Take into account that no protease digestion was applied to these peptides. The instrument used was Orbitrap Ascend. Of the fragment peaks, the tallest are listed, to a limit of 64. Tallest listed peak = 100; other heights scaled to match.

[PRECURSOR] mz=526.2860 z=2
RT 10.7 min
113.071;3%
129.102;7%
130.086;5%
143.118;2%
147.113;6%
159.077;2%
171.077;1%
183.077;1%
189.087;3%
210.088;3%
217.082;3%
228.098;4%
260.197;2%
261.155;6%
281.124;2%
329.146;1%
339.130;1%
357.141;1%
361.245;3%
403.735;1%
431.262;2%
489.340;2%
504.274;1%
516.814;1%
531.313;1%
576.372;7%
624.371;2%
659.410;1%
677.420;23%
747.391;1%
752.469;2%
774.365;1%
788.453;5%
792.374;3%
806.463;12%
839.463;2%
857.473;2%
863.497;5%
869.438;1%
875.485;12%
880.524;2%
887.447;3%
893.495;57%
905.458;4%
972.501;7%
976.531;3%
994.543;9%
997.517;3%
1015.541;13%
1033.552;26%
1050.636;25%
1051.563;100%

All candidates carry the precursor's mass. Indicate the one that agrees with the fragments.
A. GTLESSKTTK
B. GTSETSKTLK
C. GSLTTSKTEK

Candidate B.

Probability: 0.99
Peak labels: y1-H2O = 129.10, y1-NH3 = 130.09, y1 = 147.11, b2 = 159.08, internal TS-H2O = 171.08, internal TS = 189.09, internal SE = 217.08, b3-H2O = 228.10, y2 = 260.20, b4-H2O = 357.14, y3 = 361.25, y7 2+ = 403.74, y4 = 489.34, y5 = 576.37, y6-H2O = 659.41, y6 = 677.42, b8-H2O = 774.37, y7-H2O = 788.45, b8 = 792.37, y7 = 806.46, y8-H2O = 875.49, b9-H2O = 887.45, y8 = 893.50, b9 = 905.46, y9-H2O = 976.53, y9 = 994.54, prec = 1051.56